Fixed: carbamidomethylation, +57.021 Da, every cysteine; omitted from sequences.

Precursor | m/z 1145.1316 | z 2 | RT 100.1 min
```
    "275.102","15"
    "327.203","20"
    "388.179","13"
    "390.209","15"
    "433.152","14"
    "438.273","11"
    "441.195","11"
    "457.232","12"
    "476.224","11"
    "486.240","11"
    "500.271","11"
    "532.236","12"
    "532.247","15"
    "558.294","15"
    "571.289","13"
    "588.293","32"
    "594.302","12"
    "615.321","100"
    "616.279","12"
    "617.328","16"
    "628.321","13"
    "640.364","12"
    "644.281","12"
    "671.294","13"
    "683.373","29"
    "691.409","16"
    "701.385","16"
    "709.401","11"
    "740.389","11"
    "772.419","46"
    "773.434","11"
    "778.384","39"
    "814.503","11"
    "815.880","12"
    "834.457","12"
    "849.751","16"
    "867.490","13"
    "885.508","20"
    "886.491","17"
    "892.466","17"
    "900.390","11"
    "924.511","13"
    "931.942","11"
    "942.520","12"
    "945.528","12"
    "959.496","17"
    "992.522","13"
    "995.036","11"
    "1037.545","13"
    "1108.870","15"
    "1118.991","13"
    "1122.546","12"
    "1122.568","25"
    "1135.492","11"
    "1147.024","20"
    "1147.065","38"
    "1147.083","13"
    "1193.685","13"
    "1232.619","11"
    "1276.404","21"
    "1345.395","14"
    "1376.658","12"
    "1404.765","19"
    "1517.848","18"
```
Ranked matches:
1) STGAALSIAIGLLETLYPNTGAR (confidence 90%)
Mods: none
Formula: C101H169N27O33
Monoisotopic mass: 2288.2376 Da
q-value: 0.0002
Observed mass: 2288.249 Da
Interpreted peaks: b5 = 388.179, b7 = 588.293, y6 = 615.321, b8-18 = 683.373, b8 = 701.385, b9 = 772.419, y7 = 778.384, b10-18 = 867.490, b10 = 885.508, y17-17^2 = 886.491, b11-18 = 924.511, b11 = 942.520, y9 = 992.522, y13 = 1404.765, y14 = 1517.848

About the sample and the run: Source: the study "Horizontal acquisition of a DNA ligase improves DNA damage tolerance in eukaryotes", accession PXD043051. The material is from Adineta vaga. Sample details: material: whole animal soluble protein extract. Peptides were generated by digestion with trypsin. Instrument for these spectra: timsTOF Pro.